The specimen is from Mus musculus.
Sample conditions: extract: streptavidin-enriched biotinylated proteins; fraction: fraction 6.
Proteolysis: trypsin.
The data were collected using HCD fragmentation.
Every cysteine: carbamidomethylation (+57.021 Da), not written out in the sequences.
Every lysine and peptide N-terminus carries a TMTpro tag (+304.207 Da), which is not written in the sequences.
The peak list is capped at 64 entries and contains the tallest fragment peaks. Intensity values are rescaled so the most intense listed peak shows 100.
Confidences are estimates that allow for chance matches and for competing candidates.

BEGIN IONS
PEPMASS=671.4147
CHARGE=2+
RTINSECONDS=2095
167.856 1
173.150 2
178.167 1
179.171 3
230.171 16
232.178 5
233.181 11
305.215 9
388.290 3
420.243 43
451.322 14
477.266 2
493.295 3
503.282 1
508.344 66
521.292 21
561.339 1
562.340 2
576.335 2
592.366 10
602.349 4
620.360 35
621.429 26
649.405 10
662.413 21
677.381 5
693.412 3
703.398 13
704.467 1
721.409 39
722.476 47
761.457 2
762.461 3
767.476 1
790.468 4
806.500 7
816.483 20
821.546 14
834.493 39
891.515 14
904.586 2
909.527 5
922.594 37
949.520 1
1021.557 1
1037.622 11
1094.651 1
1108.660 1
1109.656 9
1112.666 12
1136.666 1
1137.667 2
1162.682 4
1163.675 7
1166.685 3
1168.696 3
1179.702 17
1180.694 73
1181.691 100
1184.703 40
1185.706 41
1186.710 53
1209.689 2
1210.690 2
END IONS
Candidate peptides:
1) DTVTIGK	high, 99%
Modifications: only the fixed ones | Mass error: -0.9 ppm | Bonds covered: 6 of 6 | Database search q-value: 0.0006 | Source protein: DmX-like protein 2 (Dmxl2, Q8BPN8) | Protein positions: 1407-1413 | Precursor neutral mass: 1340.815 Da | Order not fixed by the main ion series: none
Fragment matches:
ion	m/z
tag ion	305.215
b1	420.243
y1	451.322
a2	493.295
b2-H2O	503.282
y2	508.344
b2	521.292
a3	592.366
b3-H2O	602.349
b3	620.360
y3	621.429
parent-H2O²⁺	662.413
a4	693.412
b4-H2O	703.398
y4-H2O	704.467
b4	721.409
y4	722.476
a5	806.500
b5-H2O	816.483
y5	821.546
b5	834.493
b6	891.515
y6-H2O	904.586
y6	922.594